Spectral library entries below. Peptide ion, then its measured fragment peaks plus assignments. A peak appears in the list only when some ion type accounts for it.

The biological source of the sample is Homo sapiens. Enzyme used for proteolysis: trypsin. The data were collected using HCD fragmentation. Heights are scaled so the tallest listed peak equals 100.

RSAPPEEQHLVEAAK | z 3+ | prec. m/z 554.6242
110.071 48 H immonium
129.102 45 y1-H2O
130.086 38 y1-NH3
147.112 46 y1
206.618 19 b4++
218.149 21 y2
289.186 29 y3
315.177 45 b3
384.225 32 y7++
412.230 20 b4
418.230 19 y4
439.249 20 y8-H2O++
439.743 21 y8-NH3++
516.745 100 b9++
517.301 25 y5
548.621 21 p-H2O+++
548.951 42 p-NH3+++
549.285 49 p-NH3+++ isotope
573.286 67 b10++
622.822 33 b11++
623.324 41 b11++ isotope
630.381 59 y6
638.325 65 b6
674.348 13 y12++
678.834 11 b12-NH3++
687.342 59 b12++
687.843 76 b12++ isotope
722.861 44 b13++
723.361 48 b13++ isotope
758.375 17 b14++
767.365 44 b7
767.437 20 y7
867.429 14 a8
895.422 82 b8
How sure: 0.99

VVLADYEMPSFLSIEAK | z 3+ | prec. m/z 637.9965
120.081 15 F immonium
147.113 5 y1
157.097 6 int(PS-CO)
171.149 47 a2
185.092 7 int(PS)
199.143 28 b2
218.150 12 y2
293.112 10 int(YE)
300.155 7 int(LAD)
347.194 9 y3
383.267 9 b4
408.138 9 int(DYE)
460.277 12 y4
496.277 70 y9++
547.307 33 y5
660.388 32 y6
790.393 26 b7
807.459 27 y7
894.492 40 y8
973.526 9 y9-H2O
991.541 100 y9
1233.617 8 y11-H2O
How sure: 0.99

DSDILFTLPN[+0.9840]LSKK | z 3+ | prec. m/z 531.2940
120.082 42 F immonium
129.103 14 y1-H2O
147.113 8 y1
175.072 36 a2
185.056 15 b2-H2O
201.124 87 int(LS)
203.067 15 b2
229.119 30 int(DI)
233.166 12 int(LF-CO)
261.162 11 int(LF)
300.085 22 b3-H2O
318.094 30 b3
342.204 11 int(DIL)
344.205 33 y6++
362.208 7 int(LFT)
431.180 12 b4
475.331 12 y4
524.808 13 y9++
541.300 12 int(PN[+0.9840]LSK)
581.349 12 y10++
590.356 9 y5
687.407 100 y6
800.492 16 y7
901.541 44 y8
1048.611 22 y9
How sure: 0.99